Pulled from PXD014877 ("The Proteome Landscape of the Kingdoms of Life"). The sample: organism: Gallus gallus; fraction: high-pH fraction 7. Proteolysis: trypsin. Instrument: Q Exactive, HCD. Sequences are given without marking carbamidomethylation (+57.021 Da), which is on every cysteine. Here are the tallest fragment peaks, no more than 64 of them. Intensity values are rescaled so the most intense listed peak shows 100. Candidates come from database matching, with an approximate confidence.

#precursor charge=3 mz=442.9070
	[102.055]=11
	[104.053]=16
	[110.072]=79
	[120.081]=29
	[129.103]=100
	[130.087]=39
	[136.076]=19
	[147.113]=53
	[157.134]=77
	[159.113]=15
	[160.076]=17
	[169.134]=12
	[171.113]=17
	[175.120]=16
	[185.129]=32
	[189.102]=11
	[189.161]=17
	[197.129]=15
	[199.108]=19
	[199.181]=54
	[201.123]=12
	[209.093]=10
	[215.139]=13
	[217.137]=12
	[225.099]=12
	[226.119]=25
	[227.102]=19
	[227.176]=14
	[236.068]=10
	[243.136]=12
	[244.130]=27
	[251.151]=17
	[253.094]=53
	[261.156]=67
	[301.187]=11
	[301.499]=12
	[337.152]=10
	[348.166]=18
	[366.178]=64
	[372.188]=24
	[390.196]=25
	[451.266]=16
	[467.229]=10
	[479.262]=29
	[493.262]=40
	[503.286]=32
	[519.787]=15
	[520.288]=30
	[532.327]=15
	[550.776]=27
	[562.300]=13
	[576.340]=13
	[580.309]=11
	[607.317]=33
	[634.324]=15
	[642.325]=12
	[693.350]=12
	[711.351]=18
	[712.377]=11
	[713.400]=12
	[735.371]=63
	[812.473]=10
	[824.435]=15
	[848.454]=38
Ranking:
1. ILDHLTMIENK, 0.99
Elemental formula: C58H99N15O18S; Monoisotopic mass: 1325.7013 Da; Share of listed intensity explained: 63%; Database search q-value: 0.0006; From protein: Cytoskeleton associated protein 5 (CKAP5, A0A3Q2U985); Taxon: Gallus gallus; Neutral mass: 1325.699 Da
What each peak is: y1 147.11, y2 261.16, y3 390.20, y4 503.29, y5 634.32, y6 735.37, y7 848.45, y8^2 493.26, y9^2 550.78, y10^2 607.32, b2 227.18, b4 479.26, b7 824.44, y1-H2O 129.10, y1-NH3 130.09, y2-NH3 244.13, y3-H2O 372.19, a2 199.18, a4 451.27, internal LT-H2O 197.13, internal LT 215.14, internal DH-CO 225.10, internal IE 243.14, internal HL 251.15, internal DH 253.09, internal LDH 366.18, internal DHLT 467.23, Imm-E 102.06, Imm-M 104.05, Imm-H 110.07